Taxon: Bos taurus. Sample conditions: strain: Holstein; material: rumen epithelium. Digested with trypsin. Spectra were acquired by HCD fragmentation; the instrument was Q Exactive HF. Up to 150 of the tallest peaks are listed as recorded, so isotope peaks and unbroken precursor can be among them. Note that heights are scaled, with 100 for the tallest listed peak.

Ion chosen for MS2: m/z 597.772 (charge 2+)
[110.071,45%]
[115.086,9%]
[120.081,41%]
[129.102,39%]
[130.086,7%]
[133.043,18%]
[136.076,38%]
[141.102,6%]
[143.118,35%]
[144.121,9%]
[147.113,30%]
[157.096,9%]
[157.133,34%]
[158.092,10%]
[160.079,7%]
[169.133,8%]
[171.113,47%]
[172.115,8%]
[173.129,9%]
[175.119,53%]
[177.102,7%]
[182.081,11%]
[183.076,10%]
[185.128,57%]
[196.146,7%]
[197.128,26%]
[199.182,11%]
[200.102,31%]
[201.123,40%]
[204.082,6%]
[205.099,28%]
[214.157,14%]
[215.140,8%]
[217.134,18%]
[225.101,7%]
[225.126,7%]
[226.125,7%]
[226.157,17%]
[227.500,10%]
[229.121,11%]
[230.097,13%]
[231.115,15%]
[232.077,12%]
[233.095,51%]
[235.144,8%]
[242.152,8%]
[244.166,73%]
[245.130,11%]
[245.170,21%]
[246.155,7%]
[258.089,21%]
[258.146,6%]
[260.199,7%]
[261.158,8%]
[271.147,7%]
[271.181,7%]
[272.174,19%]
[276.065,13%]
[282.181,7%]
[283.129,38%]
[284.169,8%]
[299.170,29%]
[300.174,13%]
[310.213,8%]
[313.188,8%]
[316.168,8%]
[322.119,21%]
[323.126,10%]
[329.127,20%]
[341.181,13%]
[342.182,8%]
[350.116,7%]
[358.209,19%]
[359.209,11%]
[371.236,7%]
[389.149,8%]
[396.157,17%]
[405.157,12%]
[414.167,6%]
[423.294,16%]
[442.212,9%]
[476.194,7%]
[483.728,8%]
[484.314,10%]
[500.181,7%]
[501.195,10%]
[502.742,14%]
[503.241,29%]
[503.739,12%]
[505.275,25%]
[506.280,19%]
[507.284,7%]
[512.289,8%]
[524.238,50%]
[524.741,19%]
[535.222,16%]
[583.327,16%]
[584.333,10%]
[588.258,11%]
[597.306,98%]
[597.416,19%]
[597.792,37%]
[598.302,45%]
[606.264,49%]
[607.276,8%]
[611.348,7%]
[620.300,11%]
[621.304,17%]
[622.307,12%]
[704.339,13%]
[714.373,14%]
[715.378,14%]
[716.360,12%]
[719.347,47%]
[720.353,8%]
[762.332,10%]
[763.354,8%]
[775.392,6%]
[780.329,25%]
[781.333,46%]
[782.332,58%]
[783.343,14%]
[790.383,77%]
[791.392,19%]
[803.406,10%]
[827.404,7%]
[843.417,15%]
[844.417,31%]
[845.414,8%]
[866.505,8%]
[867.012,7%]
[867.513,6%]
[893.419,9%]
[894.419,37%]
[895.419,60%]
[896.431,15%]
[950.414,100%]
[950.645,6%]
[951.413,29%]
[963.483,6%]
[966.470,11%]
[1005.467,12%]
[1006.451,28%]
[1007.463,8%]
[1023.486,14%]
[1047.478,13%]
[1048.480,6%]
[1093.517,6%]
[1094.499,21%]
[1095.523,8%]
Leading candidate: FPC(+57.02)ALAC(+57.02)EAR (confident)
PTMs: carbamidomethylation on C3 and carbamidomethylation on C7
Chemical formula: C50H79N15O15S2
Bonds covered: 8 of 9
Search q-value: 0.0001
Protein: Laminin subunit alpha-3 (LAMA3, A0AAA9RWY8)
Species: Bos taurus
Order not fixed by the main ion series: C7-E8
Peak identities:
ion	m/z
imm. F	120.081
imm. C(cam)	133.043
y(1)-NH3+	158.092
y(1)+	175.119
a(2)+	217.134
b(2)+	245.130
y(2)+	246.155
int. PC(+57.02)A	329.127
b(3)+	405.157
int. PC(+57.02)AL	442.212
b(4)+	476.194
y(9)++	524.238
y(9)++ isotope	524.741
y(4)+	535.222
y(5)-H2O+	588.258
y(5)+	606.264
y(6)+	719.347
y(6)+ isotope	720.353
y(7)+	790.383
y(7)+ isotope	791.392
y(8)+	950.414
y(8)+ isotope	951.413
Further peaks fit a co-eluting peptide: VAQLC(+57.02)DFNPK (2+, m/z 596.29): y(1)+ 147.113, b(2)+ 171.113, y(2)+ 244.166, b(3)+ 299.170, y(3)+ 358.209, y(4)+ 505.275, y(5)+ 620.300, y(6)+ 780.329, y(7)+ 893.419